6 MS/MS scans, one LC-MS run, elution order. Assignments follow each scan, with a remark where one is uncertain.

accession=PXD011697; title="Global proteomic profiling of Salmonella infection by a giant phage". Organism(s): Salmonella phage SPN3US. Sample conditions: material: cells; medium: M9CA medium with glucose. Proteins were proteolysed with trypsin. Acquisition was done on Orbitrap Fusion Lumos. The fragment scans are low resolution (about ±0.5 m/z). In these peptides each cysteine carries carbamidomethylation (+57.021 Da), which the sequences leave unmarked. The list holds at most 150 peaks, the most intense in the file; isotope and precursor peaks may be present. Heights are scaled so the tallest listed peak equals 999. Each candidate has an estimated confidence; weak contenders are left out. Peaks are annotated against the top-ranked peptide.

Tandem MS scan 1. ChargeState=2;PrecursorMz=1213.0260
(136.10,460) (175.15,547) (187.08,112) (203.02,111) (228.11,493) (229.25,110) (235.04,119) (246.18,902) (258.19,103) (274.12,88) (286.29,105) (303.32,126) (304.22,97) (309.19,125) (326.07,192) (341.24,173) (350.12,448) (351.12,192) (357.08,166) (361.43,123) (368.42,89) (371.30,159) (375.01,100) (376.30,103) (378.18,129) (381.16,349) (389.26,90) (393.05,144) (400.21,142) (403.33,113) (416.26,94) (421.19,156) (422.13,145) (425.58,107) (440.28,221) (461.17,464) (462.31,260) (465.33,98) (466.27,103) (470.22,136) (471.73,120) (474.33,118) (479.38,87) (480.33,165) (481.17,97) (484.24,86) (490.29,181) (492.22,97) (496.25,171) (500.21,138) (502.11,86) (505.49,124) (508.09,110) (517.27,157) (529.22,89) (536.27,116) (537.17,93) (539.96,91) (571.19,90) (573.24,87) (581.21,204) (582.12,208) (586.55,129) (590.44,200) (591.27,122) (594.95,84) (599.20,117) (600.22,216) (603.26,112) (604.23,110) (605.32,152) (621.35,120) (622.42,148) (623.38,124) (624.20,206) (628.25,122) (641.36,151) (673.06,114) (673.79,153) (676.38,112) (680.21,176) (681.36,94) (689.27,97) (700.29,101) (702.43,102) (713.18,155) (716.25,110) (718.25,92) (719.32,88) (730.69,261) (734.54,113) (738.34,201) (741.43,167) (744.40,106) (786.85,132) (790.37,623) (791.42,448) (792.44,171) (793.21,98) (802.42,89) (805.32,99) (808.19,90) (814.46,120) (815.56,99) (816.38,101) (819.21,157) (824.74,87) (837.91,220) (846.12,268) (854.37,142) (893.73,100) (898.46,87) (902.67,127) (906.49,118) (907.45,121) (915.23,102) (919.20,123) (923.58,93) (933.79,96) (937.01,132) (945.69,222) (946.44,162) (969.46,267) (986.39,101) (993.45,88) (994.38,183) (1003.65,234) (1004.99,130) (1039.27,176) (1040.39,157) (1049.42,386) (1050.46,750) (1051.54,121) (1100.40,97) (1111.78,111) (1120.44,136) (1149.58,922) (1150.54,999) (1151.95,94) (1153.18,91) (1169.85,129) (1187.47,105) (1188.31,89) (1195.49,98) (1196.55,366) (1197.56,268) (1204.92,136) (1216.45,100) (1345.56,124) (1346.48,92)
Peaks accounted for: 175.15 [y1+ +R] | 304.22 [y2+ +Q[Deamidated]] | 591.27 [y5+ +ESA] | 791.42 [y7+ +SL] | 906.49 [y8+ +D] | 993.45 [y9+ +S] | 1050.46 [y10+ +G] | 1187.47 [y11+ +H] | 1345.56 [y13+ +GT] | 187.08 [b2+ +AD] | 350.12 [b3+ +Y] | 421.19 [b4+ +A] | 536.27 [b5+ +D] | 573.24 [y5-H2O+] | 605.32 [b6-H2O+] | 718.25 [b7-H2O+] | 1120.44 [b11-NH3+] | 136.10 [immonium Y] | 792.44 [y7+ isotope] | 1051.54 [y10+ isotope] | 1188.31 [y11+ isotope] | 1346.48 [y13+ isotope]
Match: ADYADSLTENGTHGSDSLESAQ[Deamidated]R (0.55); or ADYADSLTEN[Deamidated]GTHGSDSLESAQR (0.25)
Too few site-determining ions to place the modification firmly.

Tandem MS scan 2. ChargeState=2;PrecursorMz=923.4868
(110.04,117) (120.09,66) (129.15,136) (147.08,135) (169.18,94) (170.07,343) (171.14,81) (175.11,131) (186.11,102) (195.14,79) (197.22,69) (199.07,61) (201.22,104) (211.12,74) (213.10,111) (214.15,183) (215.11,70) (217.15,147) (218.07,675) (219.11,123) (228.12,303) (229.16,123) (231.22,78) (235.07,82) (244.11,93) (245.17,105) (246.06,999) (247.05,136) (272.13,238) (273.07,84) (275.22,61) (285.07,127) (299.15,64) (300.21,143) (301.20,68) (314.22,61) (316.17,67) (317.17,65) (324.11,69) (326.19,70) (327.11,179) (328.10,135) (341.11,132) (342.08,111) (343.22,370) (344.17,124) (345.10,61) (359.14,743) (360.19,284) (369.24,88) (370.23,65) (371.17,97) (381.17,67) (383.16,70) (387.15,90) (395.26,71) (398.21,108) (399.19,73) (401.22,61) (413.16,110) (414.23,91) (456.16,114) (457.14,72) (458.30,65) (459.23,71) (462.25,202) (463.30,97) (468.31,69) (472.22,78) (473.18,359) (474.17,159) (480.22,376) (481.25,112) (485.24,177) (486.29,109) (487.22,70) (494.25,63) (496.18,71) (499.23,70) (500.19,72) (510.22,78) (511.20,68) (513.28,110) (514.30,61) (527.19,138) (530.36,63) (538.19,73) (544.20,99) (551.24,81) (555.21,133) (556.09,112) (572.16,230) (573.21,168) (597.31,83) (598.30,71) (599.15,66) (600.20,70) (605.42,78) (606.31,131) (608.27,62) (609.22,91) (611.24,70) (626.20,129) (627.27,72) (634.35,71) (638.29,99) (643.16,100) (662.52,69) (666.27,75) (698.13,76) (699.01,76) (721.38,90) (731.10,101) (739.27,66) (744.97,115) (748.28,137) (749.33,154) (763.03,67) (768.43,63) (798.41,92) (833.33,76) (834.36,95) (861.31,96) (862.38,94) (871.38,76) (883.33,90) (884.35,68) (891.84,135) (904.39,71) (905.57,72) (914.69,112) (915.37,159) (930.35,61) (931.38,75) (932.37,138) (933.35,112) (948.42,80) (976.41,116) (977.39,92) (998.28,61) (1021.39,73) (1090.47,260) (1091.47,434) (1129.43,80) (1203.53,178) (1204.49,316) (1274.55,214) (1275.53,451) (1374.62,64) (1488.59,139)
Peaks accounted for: 147.08 [y1+ +K] | 343.22 [y3+ +PV] | 480.22 [y4+ +H] | 608.27 [y5+ +Q] | 721.38 [y6+ +L] | 976.41 [y9+ +N[Ammonia-loss]GT] | 1090.47 [y10+ +N] | 1203.53 [y11+ +L] | 1274.55 [y12+ +A] | 359.14 [b3+ +NMI] | 473.18 [b4+ +N] | 572.16 [b5+ +V] | 643.16 [b6+ +A] | 228.12 [y2-H2O+] | 326.19 [y3-NH3+] | 462.25 [y4-H2O+] | 341.11 [b3-H2O+] | 456.16 [b4-NH3+] | 555.21 [b5-NH3+] | 626.20 [b6-NH3+] | 739.27 [b7-NH3+] | 218.07 [a2+] | 544.20 [a5+] | 246.06 [y2+ or b2+] | 914.69 [parent-H2O++] | 110.04 [immonium H] | 481.25 [y4+ isotope] | 977.39 [y9+ isotope]
Match: NMINVALNN[Ammonia-loss]GTLQHPVK (0.35); or NMINVALN[Ammonia-loss]NGTLQHPVK (0.25); or NMINVALNNGTLQ[Ammonia-loss]HPVK (0.10)
Too few site-determining ions to place the modification firmly.

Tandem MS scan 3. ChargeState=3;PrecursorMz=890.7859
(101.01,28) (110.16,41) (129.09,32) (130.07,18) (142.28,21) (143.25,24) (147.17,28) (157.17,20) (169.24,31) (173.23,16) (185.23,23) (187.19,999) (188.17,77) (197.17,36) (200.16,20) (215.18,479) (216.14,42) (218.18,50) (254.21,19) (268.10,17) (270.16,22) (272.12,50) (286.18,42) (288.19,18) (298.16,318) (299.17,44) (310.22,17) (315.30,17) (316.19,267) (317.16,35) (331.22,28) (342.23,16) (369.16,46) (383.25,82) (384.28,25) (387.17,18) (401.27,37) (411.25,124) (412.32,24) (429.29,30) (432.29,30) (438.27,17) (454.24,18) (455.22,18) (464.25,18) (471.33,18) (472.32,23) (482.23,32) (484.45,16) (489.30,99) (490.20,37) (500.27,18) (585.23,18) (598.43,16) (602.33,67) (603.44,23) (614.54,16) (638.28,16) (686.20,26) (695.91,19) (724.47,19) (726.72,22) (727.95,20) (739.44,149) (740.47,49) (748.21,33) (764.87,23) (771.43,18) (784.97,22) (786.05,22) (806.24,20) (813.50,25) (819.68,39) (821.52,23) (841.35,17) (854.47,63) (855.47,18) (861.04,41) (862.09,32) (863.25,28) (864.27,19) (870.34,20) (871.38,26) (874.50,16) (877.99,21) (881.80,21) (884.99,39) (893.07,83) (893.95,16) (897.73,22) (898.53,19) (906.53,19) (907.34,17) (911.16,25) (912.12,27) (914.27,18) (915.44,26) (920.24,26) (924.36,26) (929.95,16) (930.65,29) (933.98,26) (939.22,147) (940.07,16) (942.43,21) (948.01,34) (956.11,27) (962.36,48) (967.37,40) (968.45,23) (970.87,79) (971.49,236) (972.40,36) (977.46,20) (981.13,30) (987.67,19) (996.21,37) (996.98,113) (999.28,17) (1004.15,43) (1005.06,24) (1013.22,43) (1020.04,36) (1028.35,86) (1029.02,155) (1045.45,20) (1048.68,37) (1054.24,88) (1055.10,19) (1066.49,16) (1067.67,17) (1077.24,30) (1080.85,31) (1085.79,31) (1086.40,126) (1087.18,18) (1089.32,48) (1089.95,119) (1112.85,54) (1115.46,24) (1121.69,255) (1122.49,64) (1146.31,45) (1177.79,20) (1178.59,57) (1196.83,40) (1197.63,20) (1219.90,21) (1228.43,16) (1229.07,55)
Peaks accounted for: 147.17 [y1+ +K] | 218.18 [y2+ +A] | 331.22 [y3+ +I] | 432.29 [y4+ +T] | 489.30 [y5+ +G] | 602.33 [y6+ +L] | 739.44 [y7+ +H] | 854.47 [y8+ +D] | 893.07 [y16++] | 971.49 [y18++ +GV] | 1028.35 [y19++ +N[Deamidated]] | 1086.40 [y20++ +D] | 1121.69 [y21++ +A] | 215.18 [b2+ +TL] | 316.19 [b3+ +T] | 429.29 [b4+ +I] | 129.09 [y1-H2O+] | 200.16 [y2-H2O+] | 197.17 [b2-H2O+] | 298.16 [b3-H2O+] | 411.25 [b4-H2O+] | 187.19 [a2+] | 110.16 [immonium H] | 412.32 [b4-H2O+ isotope] | 490.20 [y5+ isotope] | 603.44 [y6+ isotope] | 740.47 [y7+ isotope] | 855.47 [y8+ isotope]
Match: TLTIADN[Deamidated]GVGM[Oxidation]NRDEVIDHLGTIAK (0.60); or TLTIADNGVGM[Oxidation]N[Deamidated]RDEVIDHLGTIAK (0.20); or TLTIADNGVGM[Oxidation]NR[Deamidated]DEVIDHLGTIAK (0.10)
Too few site-determining ions to place the modification firmly.

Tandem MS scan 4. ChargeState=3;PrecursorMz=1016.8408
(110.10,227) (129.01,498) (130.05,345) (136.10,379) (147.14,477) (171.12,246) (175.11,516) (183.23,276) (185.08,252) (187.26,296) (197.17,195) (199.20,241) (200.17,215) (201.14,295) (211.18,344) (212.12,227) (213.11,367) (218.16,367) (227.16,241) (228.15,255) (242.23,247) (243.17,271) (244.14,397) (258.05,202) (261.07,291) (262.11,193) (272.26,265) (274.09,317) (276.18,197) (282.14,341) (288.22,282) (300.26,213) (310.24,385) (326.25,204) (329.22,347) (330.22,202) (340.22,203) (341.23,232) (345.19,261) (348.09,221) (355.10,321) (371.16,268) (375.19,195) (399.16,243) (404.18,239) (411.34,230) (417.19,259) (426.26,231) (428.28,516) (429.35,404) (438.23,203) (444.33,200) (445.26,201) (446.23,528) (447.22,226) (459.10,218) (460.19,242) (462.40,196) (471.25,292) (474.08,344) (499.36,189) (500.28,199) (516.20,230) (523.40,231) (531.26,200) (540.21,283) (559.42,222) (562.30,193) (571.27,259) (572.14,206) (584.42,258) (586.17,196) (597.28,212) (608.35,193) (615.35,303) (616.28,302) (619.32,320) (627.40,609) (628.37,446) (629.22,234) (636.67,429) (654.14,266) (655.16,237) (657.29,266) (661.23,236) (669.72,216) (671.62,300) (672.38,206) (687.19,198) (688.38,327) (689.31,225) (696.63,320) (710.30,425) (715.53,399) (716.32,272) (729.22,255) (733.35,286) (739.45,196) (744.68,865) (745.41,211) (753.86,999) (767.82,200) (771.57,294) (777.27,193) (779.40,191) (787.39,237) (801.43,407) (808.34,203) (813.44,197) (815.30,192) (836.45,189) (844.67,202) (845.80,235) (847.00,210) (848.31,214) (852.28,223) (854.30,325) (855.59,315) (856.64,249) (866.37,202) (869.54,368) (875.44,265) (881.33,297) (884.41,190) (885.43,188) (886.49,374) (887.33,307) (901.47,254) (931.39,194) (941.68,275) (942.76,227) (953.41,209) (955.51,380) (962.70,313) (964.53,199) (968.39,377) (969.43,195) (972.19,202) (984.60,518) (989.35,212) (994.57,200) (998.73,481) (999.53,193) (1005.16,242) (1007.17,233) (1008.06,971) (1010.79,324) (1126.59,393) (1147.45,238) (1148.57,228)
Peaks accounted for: 147.14 [y1+ +K] | 261.07 [y2+ +N] | 471.25 [y4+ +PL] | 627.40 [y5+ +R] | 855.59 [y7+ +LD] | 1126.59 [y10+ +GTL] | 715.53 [y13++ +STN[Deamidated]] | 274.09 [b2+ +LC] | 345.19 [b3+ +A] | 474.08 [b4+ +E] | 881.33 [b7+ +HNR] | 710.30 [b11++] | 753.86 [b12++ +S] | 636.67 [b10++ or y17+++] | 968.39 [y8+ or b25+++] | 1010.79 [parent-H2O+++] | 110.10 [immonium H] | 136.10 [immonium Y]
Match: LCAEHNRPYMFSISTN[Deamidated]GTLLDRPLNK (0.90)

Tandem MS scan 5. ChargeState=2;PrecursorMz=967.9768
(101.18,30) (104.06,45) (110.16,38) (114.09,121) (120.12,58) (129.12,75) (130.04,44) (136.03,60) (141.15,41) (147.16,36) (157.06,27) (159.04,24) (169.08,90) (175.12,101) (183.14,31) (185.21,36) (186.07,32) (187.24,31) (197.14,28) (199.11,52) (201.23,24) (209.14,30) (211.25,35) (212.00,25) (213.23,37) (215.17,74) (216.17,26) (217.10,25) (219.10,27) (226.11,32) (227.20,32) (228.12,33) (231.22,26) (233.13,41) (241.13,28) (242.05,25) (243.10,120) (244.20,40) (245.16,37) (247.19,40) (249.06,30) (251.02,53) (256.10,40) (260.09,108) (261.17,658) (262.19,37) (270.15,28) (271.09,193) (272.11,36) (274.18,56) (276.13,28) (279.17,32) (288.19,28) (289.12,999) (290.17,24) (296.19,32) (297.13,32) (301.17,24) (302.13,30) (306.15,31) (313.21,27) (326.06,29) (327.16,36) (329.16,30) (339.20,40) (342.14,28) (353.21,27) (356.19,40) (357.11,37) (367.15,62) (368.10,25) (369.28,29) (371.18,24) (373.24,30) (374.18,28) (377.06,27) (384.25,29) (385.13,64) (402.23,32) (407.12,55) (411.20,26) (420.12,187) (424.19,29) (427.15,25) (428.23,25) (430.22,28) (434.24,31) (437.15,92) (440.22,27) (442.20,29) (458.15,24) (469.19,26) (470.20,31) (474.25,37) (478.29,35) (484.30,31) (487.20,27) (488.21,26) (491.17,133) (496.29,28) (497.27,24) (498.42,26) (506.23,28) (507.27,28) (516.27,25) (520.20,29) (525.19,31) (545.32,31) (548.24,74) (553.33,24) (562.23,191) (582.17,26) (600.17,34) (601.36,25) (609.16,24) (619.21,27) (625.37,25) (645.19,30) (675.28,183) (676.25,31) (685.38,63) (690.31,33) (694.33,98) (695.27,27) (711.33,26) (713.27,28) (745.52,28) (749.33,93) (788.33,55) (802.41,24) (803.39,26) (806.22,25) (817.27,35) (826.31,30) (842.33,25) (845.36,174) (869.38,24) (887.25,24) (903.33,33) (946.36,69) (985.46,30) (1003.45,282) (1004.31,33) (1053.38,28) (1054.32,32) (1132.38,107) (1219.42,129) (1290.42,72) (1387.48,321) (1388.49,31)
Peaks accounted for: 175.12 [y1+ +R] | 306.15 [y2+ +M] | 377.06 [y3+ +A] | 434.24 [y4+ +G] | 491.17 [y5+ +G] | 562.23 [y6+ +A] | 675.28 [y7+ +I] | 788.33 [y8+ +I] | 845.36 [y9+ +G] | 946.36 [y10+ +T] | 1003.45 [y11+ +G] | 1132.38 [y12+ +E] | 1219.42 [y13+ +S] | 1387.48 [y15+ +PA] | 694.33 [y15++] | 289.12 [b2+ +[Acetyl]-VF] | 420.12 [b3+ +M] | 548.24 [b4+ +Q] | 645.19 [b5+ +P] | 803.39 [b7+ +AS] | 985.46 [y11-H2O+] | 749.33 [y16-H2O++] | 271.09 [b2-H2O+] | 114.09 [a1+] | 261.17 [a2+] | 520.20 [a4+] | 104.06 [immonium M] | 120.12 [immonium F] | 676.25 [y7+ isotope] | 1004.31 [y11+ isotope] | 1388.49 [y15+ isotope]
Match: [Acetyl]-VFMQPASEGTGIIAGGAMR (0.85)

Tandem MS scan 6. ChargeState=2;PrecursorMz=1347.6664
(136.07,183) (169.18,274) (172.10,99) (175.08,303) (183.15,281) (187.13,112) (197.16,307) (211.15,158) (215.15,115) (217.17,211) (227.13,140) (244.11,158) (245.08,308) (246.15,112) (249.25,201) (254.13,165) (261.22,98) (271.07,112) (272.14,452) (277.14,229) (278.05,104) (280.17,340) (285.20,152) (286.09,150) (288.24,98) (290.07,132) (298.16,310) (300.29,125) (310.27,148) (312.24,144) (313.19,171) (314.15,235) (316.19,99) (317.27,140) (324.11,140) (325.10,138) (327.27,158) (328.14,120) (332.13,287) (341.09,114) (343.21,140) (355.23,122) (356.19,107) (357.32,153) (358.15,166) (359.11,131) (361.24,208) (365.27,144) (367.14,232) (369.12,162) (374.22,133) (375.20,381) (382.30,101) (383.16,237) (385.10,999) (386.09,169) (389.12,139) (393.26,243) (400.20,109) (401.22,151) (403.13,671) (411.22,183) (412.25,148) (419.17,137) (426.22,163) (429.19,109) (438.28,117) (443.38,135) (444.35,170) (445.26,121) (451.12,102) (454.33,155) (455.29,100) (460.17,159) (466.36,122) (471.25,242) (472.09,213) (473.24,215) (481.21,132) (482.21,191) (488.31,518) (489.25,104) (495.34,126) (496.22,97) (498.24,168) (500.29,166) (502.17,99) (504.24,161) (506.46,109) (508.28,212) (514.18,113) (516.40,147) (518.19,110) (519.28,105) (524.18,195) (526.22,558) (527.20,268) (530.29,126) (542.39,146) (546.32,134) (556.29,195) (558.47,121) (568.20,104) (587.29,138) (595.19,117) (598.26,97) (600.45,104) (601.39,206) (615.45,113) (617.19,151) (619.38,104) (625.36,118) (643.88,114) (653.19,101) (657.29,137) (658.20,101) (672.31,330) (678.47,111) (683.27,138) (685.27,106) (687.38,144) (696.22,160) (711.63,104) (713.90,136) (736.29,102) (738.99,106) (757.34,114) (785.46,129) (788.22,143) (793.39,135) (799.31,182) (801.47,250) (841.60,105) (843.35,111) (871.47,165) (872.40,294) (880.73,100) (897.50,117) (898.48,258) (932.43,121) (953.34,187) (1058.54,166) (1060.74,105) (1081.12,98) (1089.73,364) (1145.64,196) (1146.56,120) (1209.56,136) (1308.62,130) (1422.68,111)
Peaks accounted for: 175.08 [y1+ +R] | 288.24 [y2+ +L] | 401.22 [y3+ +L] | 488.31 [y4+ +S] | 601.39 [y5+ +I] | 672.31 [y6+ +A] | 801.47 [y7+ +E] | 872.40 [y8+ +A] | 1058.54 [y9+ +W] | 1145.64 [y10+ +S] | 1308.62 [y11+ +Y] | 1422.68 [y12+ +N] | 245.08 [b2+ +LM] | 332.13 [b3+ +S] | 403.13 [b4+ +A] | 516.40 [b5+ +I] | 898.48 [b9+] | 471.25 [y4-NH3+] | 227.13 [b2-H2O+] | 314.15 [b3-H2O+] | 385.10 [b4-H2O+] | 498.24 [b5-H2O+] | 217.17 [a2+] | 375.20 [a4+] | 136.07 [immonium Y] | 386.09 [b4-H2O+ isotope] | 489.25 [y4+ isotope] | 1146.56 [y10+ isotope]
Match: LMSAIPLN[Deamidated]GVCDNYSWAEAISLLR (0.90)